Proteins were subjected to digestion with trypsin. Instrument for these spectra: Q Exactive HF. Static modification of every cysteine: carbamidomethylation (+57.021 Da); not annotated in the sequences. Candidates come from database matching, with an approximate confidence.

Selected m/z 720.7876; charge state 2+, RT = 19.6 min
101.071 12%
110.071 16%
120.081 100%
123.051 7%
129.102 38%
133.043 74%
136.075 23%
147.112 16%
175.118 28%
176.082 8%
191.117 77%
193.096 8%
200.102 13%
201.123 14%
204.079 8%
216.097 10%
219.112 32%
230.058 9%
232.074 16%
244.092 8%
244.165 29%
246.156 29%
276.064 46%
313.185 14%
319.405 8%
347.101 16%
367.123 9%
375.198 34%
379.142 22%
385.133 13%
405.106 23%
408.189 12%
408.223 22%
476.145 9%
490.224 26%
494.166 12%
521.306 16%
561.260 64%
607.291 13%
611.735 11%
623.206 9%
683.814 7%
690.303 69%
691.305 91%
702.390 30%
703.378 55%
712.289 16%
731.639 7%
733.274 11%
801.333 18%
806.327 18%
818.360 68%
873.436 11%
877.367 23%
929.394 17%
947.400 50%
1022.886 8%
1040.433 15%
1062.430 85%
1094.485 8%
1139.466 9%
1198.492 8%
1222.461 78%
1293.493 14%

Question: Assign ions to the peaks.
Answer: 120.081 is imm. F, 1062.430 is y(9)+, 1222.461 is y(10)+, 191.117 is a(2)+, 133.043 is imm. C(cam), 690.303 is y(6)+, 818.360 is y(7)+, 561.260 is y(5)+, 947.400 is y(8)+, 276.064 is CD internal, 375.198 is y(3)+, 219.112 is b(2)+, 246.156 is y(2)+, 175.118 is y(1)+, 490.224 is y(4)+, 405.106 is CDE internal, 379.142 is b(3)+, 801.333 is y(7)-NH3+, 929.394 is y(8)-H2O+, 347.101 is ACD internal, 232.074 is AC internal, 1293.493 is y(11)+, 101.071 is imm. Q, 494.166 is b(4)+, 611.735 is y(10)++, 623.206 is b(5)+, 476.145 is ACDE internal, 204.079 is AC-CO internal

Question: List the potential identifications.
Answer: FACDEQEADEAR, secure

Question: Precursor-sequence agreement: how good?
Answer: From the calculated m/z, 720.7884, an error of -1.2 ppm follows.

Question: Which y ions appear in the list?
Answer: y1, y2, y3, y4, y5, y6, y7, y8, y9, y10 and y11.